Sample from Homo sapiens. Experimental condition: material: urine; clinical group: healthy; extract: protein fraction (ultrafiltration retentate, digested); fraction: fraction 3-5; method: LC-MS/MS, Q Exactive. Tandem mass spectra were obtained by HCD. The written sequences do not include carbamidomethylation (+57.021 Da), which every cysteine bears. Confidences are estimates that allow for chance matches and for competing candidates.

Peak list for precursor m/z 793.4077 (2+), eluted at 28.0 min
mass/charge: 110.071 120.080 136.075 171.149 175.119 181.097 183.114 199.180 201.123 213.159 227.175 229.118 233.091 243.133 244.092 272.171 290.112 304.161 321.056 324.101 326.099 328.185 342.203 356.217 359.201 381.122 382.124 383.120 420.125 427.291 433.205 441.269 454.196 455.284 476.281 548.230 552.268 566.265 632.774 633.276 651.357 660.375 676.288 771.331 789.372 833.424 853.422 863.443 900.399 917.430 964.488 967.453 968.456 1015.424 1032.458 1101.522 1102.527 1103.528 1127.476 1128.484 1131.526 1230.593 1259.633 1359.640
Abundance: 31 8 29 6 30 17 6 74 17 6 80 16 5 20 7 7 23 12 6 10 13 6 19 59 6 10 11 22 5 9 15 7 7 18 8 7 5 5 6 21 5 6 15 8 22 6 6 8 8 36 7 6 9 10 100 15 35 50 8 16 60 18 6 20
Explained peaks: y1 +R at 175.12, y2 +E at 304.16, y3 +E at 433.21, y4 +D at 548.23, y5 +Q at 676.29, y6 +I at 789.37, y7 +Q at 917.43, y8 +N[+0.9840] at 1032.46, y9 +V at 1131.53, y9++ at 566.27, y10 +V at 1230.59, y11 +E at 1359.64, b2 +IL at 227.18, b3 +E at 356.22, b4 +V at 455.28, y7-NH3 at 900.40, y8-NH3 at 1015.42, a2 at 199.18, a4 at 427.29, int EV-CO at 201.12, int EV at 229.12, int LE at 243.13, int N[+0.9840]Q at 244.09, int EVV at 328.19, int LEV at 342.20, int LEVV at 441.27
Shortlist:
  ILEVVN[+0.9840]QIQDEER (98%)
Modifications: deamidation on N6
Monoisotopic mass: 1584.7995 Da
Precursor error: +0.8 ppm
Protein match: Endonuclease domain-containing 1 protein (ENDOD1, O94919)
Observed mass: 1584.801 Da
Order not shown by the fragments: none